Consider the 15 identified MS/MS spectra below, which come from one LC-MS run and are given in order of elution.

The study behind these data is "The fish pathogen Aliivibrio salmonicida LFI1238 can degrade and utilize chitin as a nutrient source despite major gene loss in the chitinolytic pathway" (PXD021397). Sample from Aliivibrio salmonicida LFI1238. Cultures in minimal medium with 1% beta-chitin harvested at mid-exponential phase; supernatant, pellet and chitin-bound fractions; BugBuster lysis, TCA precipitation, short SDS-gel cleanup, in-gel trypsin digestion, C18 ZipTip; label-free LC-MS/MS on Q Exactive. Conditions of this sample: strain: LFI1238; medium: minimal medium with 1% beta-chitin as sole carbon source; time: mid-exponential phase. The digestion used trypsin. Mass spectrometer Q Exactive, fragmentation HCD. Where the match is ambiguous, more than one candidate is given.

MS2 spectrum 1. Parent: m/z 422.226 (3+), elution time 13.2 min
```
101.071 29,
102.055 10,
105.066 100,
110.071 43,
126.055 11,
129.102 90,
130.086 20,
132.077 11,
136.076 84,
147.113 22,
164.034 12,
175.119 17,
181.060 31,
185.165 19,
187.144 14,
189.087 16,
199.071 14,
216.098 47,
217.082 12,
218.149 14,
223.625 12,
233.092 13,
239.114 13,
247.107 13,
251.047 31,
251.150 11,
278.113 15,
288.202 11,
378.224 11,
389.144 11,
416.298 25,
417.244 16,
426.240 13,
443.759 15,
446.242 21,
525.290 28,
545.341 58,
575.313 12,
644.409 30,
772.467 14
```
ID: SQYNQVEIRK
Match probability: 99%
Annotation:
ion	m/z
y1	147.113
y3	416.298
y4	545.341
y5	644.409
y6	772.467
y7(2+)	443.759
y8(2+)	525.290
b2	216.098
y1-18	129.102
y1-17	130.086
y6-17(2+)	378.224
b2-17	199.071
imm. Q	101.071
imm. E	102.055
imm. Y	136.076

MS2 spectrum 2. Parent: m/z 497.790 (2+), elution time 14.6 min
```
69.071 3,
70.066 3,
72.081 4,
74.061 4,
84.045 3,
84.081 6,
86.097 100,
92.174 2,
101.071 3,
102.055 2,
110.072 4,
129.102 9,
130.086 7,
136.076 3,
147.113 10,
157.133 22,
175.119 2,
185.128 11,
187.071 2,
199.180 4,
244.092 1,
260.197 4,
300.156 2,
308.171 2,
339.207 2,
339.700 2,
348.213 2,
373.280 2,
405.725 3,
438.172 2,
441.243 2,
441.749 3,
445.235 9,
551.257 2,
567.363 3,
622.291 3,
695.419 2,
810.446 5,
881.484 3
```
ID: IADQGHLLK
Match probability: 99%
Annotation:
ion	m/z
y1	147.113
y2	260.197
y3	373.280
y5	567.363
y6	695.419
y6(2+)	348.213
y7	810.446
y7(2+)	405.725
y8	881.484
y8(2+)	441.243
b2	185.128
b3	300.156
b6	622.291
y1-18	129.102
y1-17	130.086
y6-17(2+)	339.700
a2	157.133
AD internal	187.071
DQ internal	244.092
GHL internal	308.171
DQGH internal	438.172
imm. Q-17	84.045
imm. K-17	84.081
imm. L/I	86.097
imm. Q	101.071
imm. H	110.072

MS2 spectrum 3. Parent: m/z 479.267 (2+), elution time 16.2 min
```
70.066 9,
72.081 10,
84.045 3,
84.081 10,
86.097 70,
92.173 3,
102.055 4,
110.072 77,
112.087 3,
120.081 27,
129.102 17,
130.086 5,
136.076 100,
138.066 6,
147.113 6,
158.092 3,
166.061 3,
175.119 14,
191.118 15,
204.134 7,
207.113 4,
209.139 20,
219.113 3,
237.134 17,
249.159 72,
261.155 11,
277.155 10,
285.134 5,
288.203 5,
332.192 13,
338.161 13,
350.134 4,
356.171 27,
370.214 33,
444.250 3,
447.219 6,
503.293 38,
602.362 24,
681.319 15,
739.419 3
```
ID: AFHVGGTIR
Match probability: 99%
Annotation:
ion	m/z
y1	175.119
y2	288.203
y5	503.293
y6	602.362
y7	739.419
y7(2+)	370.214
b2	219.113
b3	356.171
y1-17	158.092
b3-18	338.161
a2	191.118
HV-28 internal	209.139
HV internal	237.134
FH internal	285.134
imm. V	72.081
imm. L/I	86.097
imm. H	110.072
imm. R-17	112.087
imm. F	120.081
Likely also present: YIAYDAGGK, charge 2, m/z 479.24; its peaks: y1 147.113, y2 204.134, y3 261.155, b2 277.155, y4 332.192, y5 447.219, y7 681.319

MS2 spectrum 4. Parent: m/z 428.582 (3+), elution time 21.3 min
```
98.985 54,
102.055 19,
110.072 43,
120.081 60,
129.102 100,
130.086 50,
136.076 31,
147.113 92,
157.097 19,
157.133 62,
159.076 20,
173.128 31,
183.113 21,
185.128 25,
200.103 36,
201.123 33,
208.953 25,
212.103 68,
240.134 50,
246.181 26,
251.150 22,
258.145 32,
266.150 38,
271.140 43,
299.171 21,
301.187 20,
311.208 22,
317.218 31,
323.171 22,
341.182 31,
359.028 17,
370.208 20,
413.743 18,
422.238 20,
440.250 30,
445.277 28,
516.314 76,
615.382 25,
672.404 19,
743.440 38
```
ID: VGTVTPNVAQAVK
Match probability: 99%
Annotation:
ion	m/z
y1	147.113
y2	246.181
y3	317.218
y4	445.277
y5	516.314
y6	615.382
y8(2+)	413.743
b2	157.097
b3	258.145
y1-17	130.086
b3-18	240.134
b5-18	440.250
a2	129.102
GT internal	159.076
TV-28 internal	173.128
TV-18 internal	183.113
AQ internal	200.103
TV internal	201.123
PN internal	212.103
AQA internal	271.140
VAQ internal	299.171
VAQA internal	370.208

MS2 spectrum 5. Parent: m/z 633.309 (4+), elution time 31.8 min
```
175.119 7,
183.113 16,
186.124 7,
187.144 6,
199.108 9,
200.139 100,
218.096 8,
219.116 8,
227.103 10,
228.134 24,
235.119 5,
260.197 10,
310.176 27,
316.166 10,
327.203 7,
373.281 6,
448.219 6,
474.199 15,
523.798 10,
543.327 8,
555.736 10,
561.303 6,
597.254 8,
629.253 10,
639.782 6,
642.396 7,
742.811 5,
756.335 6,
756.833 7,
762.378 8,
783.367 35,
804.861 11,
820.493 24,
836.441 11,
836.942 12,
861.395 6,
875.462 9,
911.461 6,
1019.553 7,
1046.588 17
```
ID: NIVDGDHRM[+15.9949]EPGM[+15.9949]PESFNVLLK
Match probability: 90%
Annotation:
ion	m/z
y2	260.197
y3	373.281
y3(2+)	187.144
y7	820.493
y9	1046.588
y9(2+)	523.798
b2	228.134
b3	327.203
b13(2+)	742.811
b3-17	310.176
b6-17	597.254
a2	200.139
EP-28 internal	199.108
EP internal	227.103
SFNV internal	448.219

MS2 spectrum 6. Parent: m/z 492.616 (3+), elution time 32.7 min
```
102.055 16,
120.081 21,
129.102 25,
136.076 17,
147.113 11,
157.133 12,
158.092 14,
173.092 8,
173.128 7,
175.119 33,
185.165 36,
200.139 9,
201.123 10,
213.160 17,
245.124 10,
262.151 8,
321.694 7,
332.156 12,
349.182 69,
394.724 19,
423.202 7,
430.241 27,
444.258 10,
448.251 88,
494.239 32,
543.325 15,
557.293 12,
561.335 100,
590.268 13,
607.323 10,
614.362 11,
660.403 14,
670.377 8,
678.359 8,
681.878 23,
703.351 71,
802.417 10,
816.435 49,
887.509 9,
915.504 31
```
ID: IGNRFDLVLVSSR
Match probability: 99%
Annotation:
ion	m/z
y1	175.119
y2	262.151
y3	349.182
y4	448.251
y5	561.335
y6	660.403
y12(2+)	681.878
b6	703.351
b7	816.435
b8	915.504
y1-17	158.092
y2-17	245.124
y3-17	332.156
y4-18	430.241
y5-18	543.325
a8	887.509
LV-28 internal	185.165
LV internal	213.160
imm. F	120.081
Likely also present: AEKDLIEAIAM[+15.9949]TR, charge 3, m/z 492.93; its peaks: y3 423.202, y4 494.239, b5 557.293, y5 607.323, b6 670.377, y6 678.359

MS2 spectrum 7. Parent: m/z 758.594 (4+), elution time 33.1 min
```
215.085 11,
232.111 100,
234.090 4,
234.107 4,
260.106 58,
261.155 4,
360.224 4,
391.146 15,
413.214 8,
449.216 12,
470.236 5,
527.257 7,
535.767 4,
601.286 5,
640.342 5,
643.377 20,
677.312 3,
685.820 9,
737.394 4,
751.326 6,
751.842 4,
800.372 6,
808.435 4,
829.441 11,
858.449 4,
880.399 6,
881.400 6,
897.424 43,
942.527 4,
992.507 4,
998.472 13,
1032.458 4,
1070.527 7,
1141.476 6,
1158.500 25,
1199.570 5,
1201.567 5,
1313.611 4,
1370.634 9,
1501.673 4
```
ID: C[+57.0215]VMPDTRPGIAFDENGIC[+57.0215]TPC[+57.0215]LNHEK
Match probability: 90%
Annotation:
ion	m/z
y3	413.214
y4	527.257
y5	640.342
y6	800.372
y7	897.424
y7(2+)	449.216
y8	998.472
y9	1158.500
b2	260.106
b3	391.146
y7-17	880.399
y9-17	1141.476
a2	232.111
PDTR internal	470.236
y7-17 M+1	881.400

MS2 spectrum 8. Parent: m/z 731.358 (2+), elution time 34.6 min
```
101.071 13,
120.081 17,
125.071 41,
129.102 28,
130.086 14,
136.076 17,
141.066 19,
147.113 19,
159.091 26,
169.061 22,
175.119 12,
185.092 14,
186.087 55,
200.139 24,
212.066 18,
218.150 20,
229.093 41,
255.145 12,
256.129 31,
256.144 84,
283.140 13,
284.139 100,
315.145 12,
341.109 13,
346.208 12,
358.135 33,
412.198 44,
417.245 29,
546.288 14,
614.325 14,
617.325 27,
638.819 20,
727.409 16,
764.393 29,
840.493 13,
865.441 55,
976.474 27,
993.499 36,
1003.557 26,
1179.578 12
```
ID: ANPWQTFAEAQAK
Match probability: 99%
Annotation:
ion	m/z
y1	147.113
y2	218.150
y3	346.208
y4	417.245
y5	546.288
y6	617.325
y7	764.393
y8	865.441
y9	993.499
y10	1179.578
y11(2+)	638.819
b2	186.087
b3	283.140
y1-18	129.102
y1-17	130.086
y2-18	200.139
y9-17	976.474
b2-17	169.061
a3	255.145
PW-28 internal	256.144
PW internal	284.139
WQ internal	315.145
PWQ internal	412.198
imm. Q	101.071
imm. F	120.081
imm. W	159.091
Likely also present: NNEVYLIEVNPR, charge 2, m/z 730.38; its peaks: y1 175.119, b2 229.093, b3 358.135, y5 614.325, y6 727.409, y7 840.493, y8 1003.557

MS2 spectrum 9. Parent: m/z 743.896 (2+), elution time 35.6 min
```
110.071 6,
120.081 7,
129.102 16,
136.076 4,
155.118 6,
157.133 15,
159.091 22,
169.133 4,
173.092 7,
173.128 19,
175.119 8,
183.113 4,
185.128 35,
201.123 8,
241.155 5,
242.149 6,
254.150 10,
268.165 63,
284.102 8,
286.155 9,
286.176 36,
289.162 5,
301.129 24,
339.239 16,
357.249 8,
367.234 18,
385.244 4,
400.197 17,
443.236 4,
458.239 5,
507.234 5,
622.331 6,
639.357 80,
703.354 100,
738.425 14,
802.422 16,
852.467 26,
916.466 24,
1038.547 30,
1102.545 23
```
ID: IATVWNVPVAM[+15.9949]NR
Match probability: 99%
Annotation:
ion	m/z
y1	175.119
y2	289.162
y4	507.234
y6	703.354
y7	802.422
y8	916.466
y9	1102.545
b2	185.128
b3	286.176
b4	385.244
y4-64	443.236
y6-64	639.357
y7-64	738.425
y8-64	852.467
y9-64	1038.547
b3-18	268.165
b4-18	367.234
a2	157.133
a4	357.249
AT internal	173.092
TV-28 internal	173.128
TV-18 internal	183.113
TV internal	201.123
VW internal	286.155
WN internal	301.129
VWN internal	400.197
ATVW internal	458.239
imm. W	159.091

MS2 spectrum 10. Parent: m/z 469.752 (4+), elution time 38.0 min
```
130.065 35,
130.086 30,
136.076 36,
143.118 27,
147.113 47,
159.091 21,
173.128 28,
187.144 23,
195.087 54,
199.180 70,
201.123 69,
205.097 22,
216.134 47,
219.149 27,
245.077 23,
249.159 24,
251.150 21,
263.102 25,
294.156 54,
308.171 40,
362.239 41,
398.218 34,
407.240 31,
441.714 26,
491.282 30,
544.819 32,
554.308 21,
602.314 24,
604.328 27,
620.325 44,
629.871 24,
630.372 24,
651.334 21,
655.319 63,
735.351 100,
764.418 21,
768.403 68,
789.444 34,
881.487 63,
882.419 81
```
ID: IIGHVFVDIFDEESKK
Match probability: 90%
Annotation:
ion	m/z
y1	147.113
y3	362.239
y4	491.282
y5	620.325
y6	735.351
y7	882.419
y7(2+)	441.714
b8	881.487
y1-17	130.086
y5-18	602.314
a2	199.180
GHV internal	294.156
IGH internal	308.171
IGHV internal	407.240

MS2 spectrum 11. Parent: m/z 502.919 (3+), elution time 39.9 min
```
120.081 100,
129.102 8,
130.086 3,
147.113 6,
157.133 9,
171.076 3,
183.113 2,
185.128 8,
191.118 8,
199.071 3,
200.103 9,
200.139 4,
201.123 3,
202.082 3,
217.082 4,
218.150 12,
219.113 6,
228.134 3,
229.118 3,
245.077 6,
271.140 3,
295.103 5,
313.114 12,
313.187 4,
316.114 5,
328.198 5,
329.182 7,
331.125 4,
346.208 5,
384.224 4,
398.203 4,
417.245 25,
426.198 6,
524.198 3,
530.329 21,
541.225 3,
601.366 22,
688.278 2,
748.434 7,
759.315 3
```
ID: ESNLDEAFALAQAK
Match probability: 99%
Annotation:
ion	m/z
y1	147.113
y2	218.150
y3	346.208
y4	417.245
y5	530.329
y6	601.366
y7	748.434
b2	217.082
b3	331.125
b6	688.278
b7	759.315
y1-18	129.102
y1-17	130.086
y2-18	200.139
y2-17	201.123
y3-18	328.198
y3-17	329.182
b2-18	199.071
b3-18	313.114
b4-18	426.198
b5-18	541.225
AL-28 internal	157.133
AL internal	185.128
AF-28 internal	191.118
AQ internal	200.103
SN internal	202.082
AF internal	219.113
NL internal	228.134
LD internal	229.118
DE internal	245.077
AQA internal	271.140
LAQ internal	313.187
DEA internal	316.114
ALAQ internal	384.224
imm. F	120.081

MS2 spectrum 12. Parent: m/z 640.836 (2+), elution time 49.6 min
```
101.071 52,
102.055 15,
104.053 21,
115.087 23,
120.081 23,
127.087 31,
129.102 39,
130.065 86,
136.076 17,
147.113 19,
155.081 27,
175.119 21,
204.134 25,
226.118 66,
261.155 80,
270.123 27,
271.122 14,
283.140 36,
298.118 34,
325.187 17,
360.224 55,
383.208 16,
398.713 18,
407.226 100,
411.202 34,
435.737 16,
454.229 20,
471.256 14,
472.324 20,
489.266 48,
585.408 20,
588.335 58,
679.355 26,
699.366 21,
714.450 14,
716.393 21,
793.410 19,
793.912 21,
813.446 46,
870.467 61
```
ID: [-17.0265]-QWLGPQVEVGGK
Match probability: 99%
Annotation:
ion	m/z
y1	147.113
y2	204.134
y3	261.155
y4	360.224
y5	489.266
y6	588.335
y7	716.393
y8	813.446
y8(2+)	407.226
y9	870.467
y9(2+)	435.737
b2	298.118
b3	411.202
y1-18	129.102
y5-18	471.256
y7-17	699.366
y8-17(2+)	398.713
a2	270.123
a3	383.208
GP-28 internal	127.087
GP internal	155.081
PQ internal	226.118
GPQ internal	283.140
PQV internal	325.187
PQVE internal	454.229
imm. Q	101.071
imm. E	102.055

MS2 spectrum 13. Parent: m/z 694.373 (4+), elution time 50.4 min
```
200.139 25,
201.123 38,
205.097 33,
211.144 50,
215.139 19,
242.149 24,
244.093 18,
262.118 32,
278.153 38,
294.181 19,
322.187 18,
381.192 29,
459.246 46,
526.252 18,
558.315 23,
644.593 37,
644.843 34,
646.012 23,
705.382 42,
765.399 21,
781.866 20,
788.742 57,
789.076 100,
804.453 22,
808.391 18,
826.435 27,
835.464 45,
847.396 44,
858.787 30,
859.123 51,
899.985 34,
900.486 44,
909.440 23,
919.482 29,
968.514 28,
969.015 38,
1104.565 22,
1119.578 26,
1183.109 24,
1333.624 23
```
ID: SLPIADELHEGLLQVRPQWNSLMK
Match probability: 90%
Annotation:
ion	m/z
y2	278.153
y14(2+)	835.464
y15(2+)	899.985
y16(2+)	968.514
y16(3+)	646.012
y20(3+)	788.742
y21(3+)	826.435
y22(3+)	858.787
b2	201.123
PIADE internal	526.252
y20(3+) M+1	789.076
y22(3+) M+1	859.123
y15(2+) M+1	900.486
y16(2+) M+1	969.015

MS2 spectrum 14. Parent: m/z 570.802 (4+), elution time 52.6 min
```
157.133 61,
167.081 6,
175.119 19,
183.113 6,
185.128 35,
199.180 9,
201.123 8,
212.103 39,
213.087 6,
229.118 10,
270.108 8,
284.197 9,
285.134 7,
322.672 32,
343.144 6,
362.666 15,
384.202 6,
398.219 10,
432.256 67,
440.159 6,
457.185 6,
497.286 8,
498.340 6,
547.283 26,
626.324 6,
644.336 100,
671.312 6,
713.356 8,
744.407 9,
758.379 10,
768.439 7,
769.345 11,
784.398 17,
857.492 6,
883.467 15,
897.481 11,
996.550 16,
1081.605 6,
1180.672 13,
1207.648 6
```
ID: ALLDTAVFHIVPNMNPDGSIR
Match probability: 90%
Annotation:
ion	m/z
y1	175.119
y4	432.256
y5	547.283
y6	644.336
y6(2+)	322.672
y7	758.379
b2	185.128
b10	1081.605
b11	1180.672
y6-18	626.324
a2	157.133
SI-18 internal	183.113
SI internal	201.123
PN internal	212.103
PD internal	213.087
LD internal	229.118
PDG internal	270.108
FH internal	285.134
PNM internal	343.144
VFH internal	384.202
FHI internal	398.219
PNMN internal	457.185
VFHI internal	497.286

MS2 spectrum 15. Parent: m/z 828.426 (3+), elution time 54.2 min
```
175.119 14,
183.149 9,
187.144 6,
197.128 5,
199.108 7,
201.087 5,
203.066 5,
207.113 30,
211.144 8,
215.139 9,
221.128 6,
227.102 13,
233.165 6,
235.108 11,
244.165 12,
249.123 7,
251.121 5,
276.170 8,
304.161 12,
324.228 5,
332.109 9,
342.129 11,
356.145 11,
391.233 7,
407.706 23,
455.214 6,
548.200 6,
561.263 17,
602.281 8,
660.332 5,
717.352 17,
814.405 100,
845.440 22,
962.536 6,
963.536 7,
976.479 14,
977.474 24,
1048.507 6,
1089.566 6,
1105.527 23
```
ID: FKMPIITFIDTAGAYPGVGAEER
Match probability: 90%
Annotation:
ion	m/z
y1	175.119
y2	304.161
y5	561.263
y6	660.332
y7	717.352
y8	814.405
y8(2+)	407.706
y9	977.474
y10	1048.507
y11	1105.527
b2	276.170
PI-28 internal	183.149
IT-28 internal	187.144
IT-18 internal	197.128
AE internal	201.087
AY-28 internal	207.113
PI internal	211.144
IT internal	215.139
TF-28 internal	221.128
AY internal	235.108
TF internal	249.123
PII internal	324.228